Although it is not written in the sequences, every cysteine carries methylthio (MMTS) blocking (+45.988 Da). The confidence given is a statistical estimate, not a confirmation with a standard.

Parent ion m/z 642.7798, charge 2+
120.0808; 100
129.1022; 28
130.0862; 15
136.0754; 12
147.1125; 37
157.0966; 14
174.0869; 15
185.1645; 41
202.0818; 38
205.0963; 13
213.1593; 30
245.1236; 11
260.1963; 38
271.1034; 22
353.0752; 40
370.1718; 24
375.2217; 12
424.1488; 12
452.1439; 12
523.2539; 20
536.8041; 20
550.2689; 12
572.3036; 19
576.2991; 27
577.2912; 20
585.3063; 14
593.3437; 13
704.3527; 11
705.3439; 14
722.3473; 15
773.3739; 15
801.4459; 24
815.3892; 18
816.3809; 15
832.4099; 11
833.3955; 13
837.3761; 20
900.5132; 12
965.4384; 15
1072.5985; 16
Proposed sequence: GDFGADAQGAM(+15.99)TK (prob. 0.90)
Mods: oxidation on M11 | Bonds covered: 5 of 12 | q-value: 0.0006 | Neutral mass: 1283.545 Da
Ion assignments: 147.11 y1, 523.25 y5, 722.35 y7, 837.38 y8, 965.44 y10, 129.10 y1-18, 130.09 y1-17, 773.37 y8-64, 120.08 Imm-F

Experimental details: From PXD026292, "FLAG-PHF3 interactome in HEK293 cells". Sample from Homo sapiens. Conditions of this sample: strain: HEK293T; material: cells (anti-FLAG immunoprecipitate); time: 48 h after transfection. Enzyme: trypsin. Measured on Q Exactive (HCD).